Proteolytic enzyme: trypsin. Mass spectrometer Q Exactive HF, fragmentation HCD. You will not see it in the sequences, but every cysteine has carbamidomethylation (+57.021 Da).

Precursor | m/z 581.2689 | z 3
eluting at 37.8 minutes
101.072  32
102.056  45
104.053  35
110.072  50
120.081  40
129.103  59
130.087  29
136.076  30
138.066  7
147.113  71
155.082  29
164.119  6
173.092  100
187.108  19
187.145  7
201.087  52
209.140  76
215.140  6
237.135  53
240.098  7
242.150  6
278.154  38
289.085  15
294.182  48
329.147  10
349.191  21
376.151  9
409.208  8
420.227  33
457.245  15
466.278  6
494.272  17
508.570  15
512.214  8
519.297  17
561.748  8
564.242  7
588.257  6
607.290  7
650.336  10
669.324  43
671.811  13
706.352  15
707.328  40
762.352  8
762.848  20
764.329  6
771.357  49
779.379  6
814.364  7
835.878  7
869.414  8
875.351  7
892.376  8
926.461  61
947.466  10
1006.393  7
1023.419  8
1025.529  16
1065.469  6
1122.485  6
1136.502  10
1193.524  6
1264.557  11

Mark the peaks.
147.113 is y1 +K | 278.154 is y2 +M | 349.191 is y3 +A | 420.227 is y4 +A | 519.297 is y5 +V | 650.336 is y6 +M | 779.379 is y7 +E | 607.290 is y10^2 +RYD | 671.811 is y11^2 +E | 707.328 is y12^2 +A | 771.357 is y13^2 +Q | 835.878 is y14^2 +E | 201.087 is b2 +AE | 329.147 is b3 +Q | 129.103 is y1-H2O | 130.087 is y1-NH3 | 762.352 is y7-NH3 | 762.848 is y13-NH3^2 | 173.092 is a2 | 242.150 is VAA internal | 564.242 is ERYD internal | 101.072 is immonium Q | 102.056 is immonium E | 104.053 is immonium M | 136.076 is immonium Y

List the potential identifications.
AEQAERYDEMVAAMK (confidence 0.99)

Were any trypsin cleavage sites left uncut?
The enzyme failed to cut after R6, giving a count of 1.

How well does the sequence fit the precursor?
The calculated m/z equals 581.2676; accordingly, the error equals +2.2 ppm.